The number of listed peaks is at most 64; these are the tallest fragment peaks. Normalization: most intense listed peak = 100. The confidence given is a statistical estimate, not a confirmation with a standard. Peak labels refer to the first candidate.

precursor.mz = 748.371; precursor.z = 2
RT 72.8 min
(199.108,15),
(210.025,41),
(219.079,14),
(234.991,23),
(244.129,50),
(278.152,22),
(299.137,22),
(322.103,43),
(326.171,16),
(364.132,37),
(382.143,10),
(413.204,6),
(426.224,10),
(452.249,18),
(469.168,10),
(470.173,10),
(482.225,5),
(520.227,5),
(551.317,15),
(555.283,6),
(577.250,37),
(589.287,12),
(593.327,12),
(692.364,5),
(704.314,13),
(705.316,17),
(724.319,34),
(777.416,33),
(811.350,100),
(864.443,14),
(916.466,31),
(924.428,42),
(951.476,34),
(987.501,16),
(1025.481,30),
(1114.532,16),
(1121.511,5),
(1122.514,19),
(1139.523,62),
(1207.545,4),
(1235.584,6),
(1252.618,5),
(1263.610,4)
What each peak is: y_4 = 520.227 | y_5 +G = 577.250 | y_6 +F = 724.319 | y_7 +S = 811.350 | y_8 +L = 924.428 | y_9 +T = 1025.481 | y_10 +N = 1139.523 | y_11 +I = 1252.618 | b_3 +SGV = 244.129 | y_10-H2O = 1121.511 | y_11-NH3 = 1235.584
Best match: SGVINTLSFGGQC(cam)R, probability 99%
Mods: carbamidomethylation on C13
Intensity explained: 41%
Backbone bonds with an ion: 8 of 13
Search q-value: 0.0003
Protein: Complement component C7 (c7b, A0A1S3LH18)
Taxon: Salmo salar
Precursor neutral mass: 1494.727 Da

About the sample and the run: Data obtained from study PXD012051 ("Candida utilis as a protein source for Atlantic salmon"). The sample was sourced from Salmo salar. Sample conditions: material: blood plasma. The peptides come from proteins digested with trypsin. MS/MS acquired on Q Exactive.